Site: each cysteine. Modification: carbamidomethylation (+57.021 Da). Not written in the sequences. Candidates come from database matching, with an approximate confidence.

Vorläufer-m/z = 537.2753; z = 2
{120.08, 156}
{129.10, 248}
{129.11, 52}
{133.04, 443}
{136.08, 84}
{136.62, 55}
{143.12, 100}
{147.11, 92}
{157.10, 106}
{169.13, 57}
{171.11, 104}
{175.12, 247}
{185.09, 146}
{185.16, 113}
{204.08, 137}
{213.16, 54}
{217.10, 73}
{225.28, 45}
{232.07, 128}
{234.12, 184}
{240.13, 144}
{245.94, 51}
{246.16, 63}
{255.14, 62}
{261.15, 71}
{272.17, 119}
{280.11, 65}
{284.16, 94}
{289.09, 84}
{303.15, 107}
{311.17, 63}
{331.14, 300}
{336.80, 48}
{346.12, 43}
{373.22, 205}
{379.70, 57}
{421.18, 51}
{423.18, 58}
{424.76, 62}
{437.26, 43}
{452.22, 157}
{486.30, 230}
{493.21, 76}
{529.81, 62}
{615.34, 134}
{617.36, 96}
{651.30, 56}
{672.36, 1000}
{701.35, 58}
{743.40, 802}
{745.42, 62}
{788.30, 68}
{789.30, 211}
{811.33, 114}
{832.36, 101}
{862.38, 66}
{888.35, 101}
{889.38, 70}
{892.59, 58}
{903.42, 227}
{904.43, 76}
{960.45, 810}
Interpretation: IGCAGEITPR
Estimated confidence: 0.99
PTMs: only the fixed ones
Formula: C44H76N14O15S
Calculated mass: 1072.5335 Da
Matched intensity: 58%
Backbone bonds with an ion: 9 of 9
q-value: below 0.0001
Protein: Actin-related protein 10 (arp-11, Q9GYR2)
Position in protein: 4-13
Measured neutral mass: 1072.536 Da
Residues the ladder does not order: none
Marked peaks: imm. R = 129.11, imm. C(cam) = 133.04, a2 = 143.12, b2 = 171.11, y1 = 175.12, int. CA-CO = 204.08, int. CA = 232.07, y2-NH3 = 255.14, y2 = 272.17, int. GCA = 289.09, a3 = 303.15, b3 = 331.14, int. GCAG = 346.12, y3 = 373.22, y8 2+ = 452.22, y4 = 486.30, y5 = 615.34, y6 = 672.36, y7 = 743.40, y9 = 960.45

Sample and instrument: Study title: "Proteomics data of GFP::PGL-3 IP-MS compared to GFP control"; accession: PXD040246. Organism: Caenorhabditis elegans. Experimental condition: material: embryos; treatment: heat stress (26 °C); extract: GFP-Trap immunoprecipitation. Cleaved with trypsin. Fragment spectra were generated by HCD and measured on Orbitrap Exploris 480.